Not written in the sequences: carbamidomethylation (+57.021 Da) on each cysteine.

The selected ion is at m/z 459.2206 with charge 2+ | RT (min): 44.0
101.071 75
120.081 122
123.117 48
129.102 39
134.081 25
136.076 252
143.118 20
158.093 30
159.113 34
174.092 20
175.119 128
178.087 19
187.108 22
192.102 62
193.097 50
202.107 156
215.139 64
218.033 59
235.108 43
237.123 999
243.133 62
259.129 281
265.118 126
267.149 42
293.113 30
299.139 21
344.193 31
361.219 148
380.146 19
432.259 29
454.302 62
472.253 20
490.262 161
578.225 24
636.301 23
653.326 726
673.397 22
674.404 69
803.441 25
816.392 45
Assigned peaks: 136.076: Y immonium | 158.093: y1-NH3 | 159.113: SV-CO internal | 175.119: y1 | 187.108: SV internal | 237.123: a2 | 265.118: b2 | 293.113: YE internal | 344.193: y3-NH3 | 361.219: y3 | 380.146: YES internal | 472.253: y4-H2O | 490.262: y4 | 636.301: y5-NH3 | 653.326: y5 | 816.392: y6
Top candidate: TYYESVR (confident, 99%)
Molecular formula: C41H60N10O14; Monoisotopic mass: 916.4290 Da; Share of listed intensity explained: 66%; Backbone bonds with an ion: 5 of 6; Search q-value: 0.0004; Organism: Homo sapiens; Order not shown by the fragments: S5-V6

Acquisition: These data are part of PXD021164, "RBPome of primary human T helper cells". The sample under study is from Homo sapiens. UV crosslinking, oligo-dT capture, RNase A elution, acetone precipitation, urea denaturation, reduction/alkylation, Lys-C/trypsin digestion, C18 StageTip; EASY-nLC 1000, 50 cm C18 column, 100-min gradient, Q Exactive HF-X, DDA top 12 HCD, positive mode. Conditions of this sample: material: CD4+ T helper cells (TH0 culture); treatment: UV crosslinking; extract: oligo-dT RNA interactome capture eluate, RNase treated. Protease: trypsin. The method of fragmentation was HCD.